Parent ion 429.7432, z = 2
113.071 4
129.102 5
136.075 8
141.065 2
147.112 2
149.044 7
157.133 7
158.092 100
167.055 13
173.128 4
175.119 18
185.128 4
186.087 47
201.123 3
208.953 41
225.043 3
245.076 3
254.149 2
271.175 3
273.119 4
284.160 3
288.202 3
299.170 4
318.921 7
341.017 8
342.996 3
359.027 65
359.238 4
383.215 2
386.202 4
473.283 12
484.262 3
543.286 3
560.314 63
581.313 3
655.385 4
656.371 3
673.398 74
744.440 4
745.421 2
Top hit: (+57.02)-GALSNAIR, probability 85%
Chemical formula: C35H63N13O12
Theoretical neutral mass: 857.4719 Da
Cleavages seen: 7 of 7
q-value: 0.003
Fragment ions:
113.071 4 none
129.102 5 none
136.075 8 none
141.065 2 none
147.112 2 none
149.044 7 none
157.133 7 int(AL-CO)
158.092 100 a2
167.055 13 none
173.128 4 int(LS-CO)
175.119 18 y1
185.128 4 int(AL)
186.087 47 b2
201.123 3 int(LS)
208.953 41 none
225.043 3 none
245.076 3 none
254.149 2 none
271.175 3 a3
273.119 4 int(SNA)
284.160 3 none
288.202 3 y2
299.170 4 b3
318.921 7 none
341.017 8 none
342.996 3 none
359.027 65 none
359.238 4 y3
383.215 2 none
386.202 4 b4
473.283 12 y4
484.262 3 none
543.286 3 y5-NH3
560.314 63 y5
581.313 3 none
655.385 4 y6-H2O
656.371 3 y6-NH3
673.398 74 y6
744.440 4 y7
745.421 2 none

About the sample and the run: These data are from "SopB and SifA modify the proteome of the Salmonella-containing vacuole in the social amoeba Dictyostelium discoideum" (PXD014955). Species listed for the study: Dictyostelium discoideum and Salmonella enterica subsp. enterica serovar Typhimurium str. 14028S. Experimental condition: fraction: gel slice 1. Protease used: trypsin. Instrument: Q Exactive (fragmentation by HCD).